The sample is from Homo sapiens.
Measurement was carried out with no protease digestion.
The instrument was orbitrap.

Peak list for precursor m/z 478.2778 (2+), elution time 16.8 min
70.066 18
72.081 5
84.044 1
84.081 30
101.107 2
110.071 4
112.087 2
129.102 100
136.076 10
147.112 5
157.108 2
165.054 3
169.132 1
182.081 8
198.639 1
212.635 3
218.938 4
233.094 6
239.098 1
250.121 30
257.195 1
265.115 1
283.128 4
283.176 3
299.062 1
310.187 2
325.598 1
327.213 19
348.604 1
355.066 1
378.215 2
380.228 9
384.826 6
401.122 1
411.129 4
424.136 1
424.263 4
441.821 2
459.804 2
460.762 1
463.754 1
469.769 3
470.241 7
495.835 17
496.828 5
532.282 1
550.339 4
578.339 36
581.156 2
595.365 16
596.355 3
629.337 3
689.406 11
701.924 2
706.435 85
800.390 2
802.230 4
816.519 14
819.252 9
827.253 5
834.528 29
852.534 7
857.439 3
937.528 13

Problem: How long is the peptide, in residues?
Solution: 9 residues in total.

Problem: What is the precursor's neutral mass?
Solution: 954.541 Da. Working: subtract the proton mass 1.00728 from the m/z, then multiply by 2.

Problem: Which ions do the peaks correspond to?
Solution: Imm-P = 70.066, Imm-V = 72.081, Imm-K-NH3 = 84.081, Imm-K = 101.107, Imm-R-NH3 = 112.087, b4++ = 212.635, y2-NH3 = 233.094, y2 = 250.121, KK internal = 257.195, PGK internal = 283.176, b3-NH3 = 310.187, b3 = 327.213, y3 = 378.215, PPGK internal = 380.228, b4 = 424.263, p-NH3++ = 469.769, y5 = 532.282, b6 = 578.339, y6 = 629.337, b7-NH3 = 689.406, b7 = 706.435, b8-H2O = 816.519, b8 = 834.528

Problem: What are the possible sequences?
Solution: RVAPPGKKC - 99%

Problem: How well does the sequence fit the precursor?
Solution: Using the theoretical m/z of 478.2789, one obtains an error of -2.4 ppm.